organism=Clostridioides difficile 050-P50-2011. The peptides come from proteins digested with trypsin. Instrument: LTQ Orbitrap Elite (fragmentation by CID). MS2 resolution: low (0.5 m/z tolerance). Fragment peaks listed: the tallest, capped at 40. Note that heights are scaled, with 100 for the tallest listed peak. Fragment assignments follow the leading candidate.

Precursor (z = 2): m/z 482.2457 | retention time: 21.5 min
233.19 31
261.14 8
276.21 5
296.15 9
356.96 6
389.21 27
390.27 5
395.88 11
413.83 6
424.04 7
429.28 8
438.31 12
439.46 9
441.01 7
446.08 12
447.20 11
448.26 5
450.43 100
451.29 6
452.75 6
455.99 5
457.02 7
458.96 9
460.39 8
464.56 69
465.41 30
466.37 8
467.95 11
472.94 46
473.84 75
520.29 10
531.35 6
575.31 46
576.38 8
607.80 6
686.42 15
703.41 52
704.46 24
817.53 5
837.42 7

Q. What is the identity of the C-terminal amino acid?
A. K, lysine.

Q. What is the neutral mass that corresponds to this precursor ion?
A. Neutral mass: 962.477 Da; formula: (m/z − 1.00728) × 2.

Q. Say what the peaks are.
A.
276.21: y2 +EK
575.31: y5 +GEI
703.41: y6 +Q
261.14: b2 +M(ox)I
446.08: b4 +QG
817.53: b7 +EIE
686.42: y6-NH3
429.28: b4-NH3
233.19: a2
389.21: b3 or y3
472.94: precursor-H2O^2+
576.38: y5 isotope
704.46: y6 isotope

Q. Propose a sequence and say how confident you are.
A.
#1 M(ox)IQGEIEK [firm, 99%]

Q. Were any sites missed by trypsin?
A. No missed sites.

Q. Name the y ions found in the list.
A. y2, y5 and y6.